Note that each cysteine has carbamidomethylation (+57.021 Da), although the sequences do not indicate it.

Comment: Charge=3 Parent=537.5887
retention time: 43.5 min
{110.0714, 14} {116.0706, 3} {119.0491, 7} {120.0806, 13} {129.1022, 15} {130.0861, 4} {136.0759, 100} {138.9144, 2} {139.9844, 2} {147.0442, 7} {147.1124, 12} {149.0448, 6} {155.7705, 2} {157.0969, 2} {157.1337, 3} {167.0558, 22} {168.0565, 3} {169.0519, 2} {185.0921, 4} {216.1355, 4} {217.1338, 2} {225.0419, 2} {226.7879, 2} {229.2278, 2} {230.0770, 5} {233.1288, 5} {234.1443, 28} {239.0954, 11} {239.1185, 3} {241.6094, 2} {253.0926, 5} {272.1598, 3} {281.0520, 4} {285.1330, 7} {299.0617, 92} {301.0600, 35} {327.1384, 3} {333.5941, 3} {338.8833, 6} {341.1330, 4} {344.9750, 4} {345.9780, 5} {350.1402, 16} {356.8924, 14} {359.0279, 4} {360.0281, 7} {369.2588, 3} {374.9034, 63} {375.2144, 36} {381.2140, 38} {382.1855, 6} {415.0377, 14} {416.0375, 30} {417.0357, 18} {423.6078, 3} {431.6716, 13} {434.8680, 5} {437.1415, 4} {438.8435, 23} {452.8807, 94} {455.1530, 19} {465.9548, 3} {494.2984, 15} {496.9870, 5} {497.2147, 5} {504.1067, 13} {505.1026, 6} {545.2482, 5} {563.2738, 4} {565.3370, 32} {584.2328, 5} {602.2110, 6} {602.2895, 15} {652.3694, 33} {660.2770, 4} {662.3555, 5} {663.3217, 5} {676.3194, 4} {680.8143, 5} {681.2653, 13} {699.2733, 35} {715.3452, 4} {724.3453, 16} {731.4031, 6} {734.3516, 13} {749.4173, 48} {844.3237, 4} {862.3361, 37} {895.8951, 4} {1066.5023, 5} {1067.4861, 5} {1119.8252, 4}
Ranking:
#1 YPFHDSDPSALFSK (prob. 99%)
Theoretical neutral mass: 1609.7413 Da; Mass error: +1.9 ppm; Intensity explained: 47%; Cleavages seen: 11 of 13; Protein: Tribbles homolog 1 (TRIB1, Q96RU8); Position in protein: 282-295; Species: Homo sapiens; Measured neutral mass: 1609.744 Da; Residues the ladder does not order: P2-F3, S6-D7
Annotated peaks:
147.1124	y1 +K
234.1443	y2 +S
381.2140	y3 +F
494.2984	y4 +L
565.3370	y5 +A
652.3694	y6 +S
749.4173	y7 +P
375.2144	y7^2
1066.5023	y10 +DSD
602.2895	y11^2 +H
724.3453	y13^2 +PF
545.2482	b4
660.2770	b5 +D
862.3361	b7 +SD
431.6716	b7^2
129.1022	y1-H2O
130.0861	y1-NH3
216.1355	y2-H2O
731.4031	y7-H2O
715.3452	y13-H2O^2
844.3237	b7-H2O
233.1288	a2
272.1598	internal-SAL
382.1855	internal-PFH
455.1530	internal-HDSD
497.2147	internal-PFHD
699.2733	internal-PFHDSD
110.0714	H immonium
120.0806	F immonium
136.0759	Y immonium

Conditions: The sample material stems from Homo sapiens. The proteins were cleaved with trypsin. Fragmentation: HCD.